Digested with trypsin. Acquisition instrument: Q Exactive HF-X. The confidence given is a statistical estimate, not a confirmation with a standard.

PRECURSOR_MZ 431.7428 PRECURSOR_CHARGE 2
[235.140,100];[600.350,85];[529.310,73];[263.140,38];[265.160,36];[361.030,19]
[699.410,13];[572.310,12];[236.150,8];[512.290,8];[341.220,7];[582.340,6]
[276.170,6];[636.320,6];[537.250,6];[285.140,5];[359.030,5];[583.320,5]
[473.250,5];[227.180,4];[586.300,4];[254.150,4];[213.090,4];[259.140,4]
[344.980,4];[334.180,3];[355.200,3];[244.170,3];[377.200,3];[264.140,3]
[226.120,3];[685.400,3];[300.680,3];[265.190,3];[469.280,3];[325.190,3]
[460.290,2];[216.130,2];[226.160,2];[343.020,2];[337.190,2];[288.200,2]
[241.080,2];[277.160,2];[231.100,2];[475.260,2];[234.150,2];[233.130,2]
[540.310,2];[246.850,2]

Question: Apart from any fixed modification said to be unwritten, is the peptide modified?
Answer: None to report.

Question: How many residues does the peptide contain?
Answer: It has 8 residues.

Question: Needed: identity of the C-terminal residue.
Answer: The residue is arginine (R).

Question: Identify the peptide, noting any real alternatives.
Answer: YVAPGVTR 95%

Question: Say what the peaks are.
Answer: 276.170 is y2; 529.310 is y5; 265.160 is y5^2; 600.350 is y6; 300.680 is y6^2; 699.410 is y7; 263.140 is b2; 334.180 is b3; 259.140 is y2-17; 512.290 is y5-17; 582.340 is y6-18; 583.320 is y6-17; 235.140 is a2; 226.120 is int. APG; 254.150 is int. PGV; 325.190 is int. VAPG; 355.200 is int. PGVT